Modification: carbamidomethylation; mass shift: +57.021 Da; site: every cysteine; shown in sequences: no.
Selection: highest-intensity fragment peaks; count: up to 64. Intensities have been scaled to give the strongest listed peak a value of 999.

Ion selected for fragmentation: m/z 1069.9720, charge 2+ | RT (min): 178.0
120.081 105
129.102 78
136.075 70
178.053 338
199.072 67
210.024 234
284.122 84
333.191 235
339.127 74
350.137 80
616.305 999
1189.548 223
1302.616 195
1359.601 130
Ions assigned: y2 +WK = 333.191, y5 +PGE = 616.305, y10 = 1189.548, y11 +I = 1302.616, y1-H2O = 129.102, b2-H2O = 199.072, PGE internal = 284.122, SFD internal = 350.137, imm F = 120.081
Peptide: ESASFDAEISEEDIPGEWK
Confidence: tentative, 60%
Lower-ranked matches: another sequence or form (tentative, 40%)
Measured neutral mass: 2137.929 Da

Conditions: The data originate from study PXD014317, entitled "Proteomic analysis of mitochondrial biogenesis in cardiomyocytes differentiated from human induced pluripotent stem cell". Species in the dataset: Homo sapiens and Mus musculus. Sample details: material: heart; time: adult (90 days); extract: mitochondria-enriched protein extract. Proteolysis was carried out with trypsin. Spectra from Q Exactive.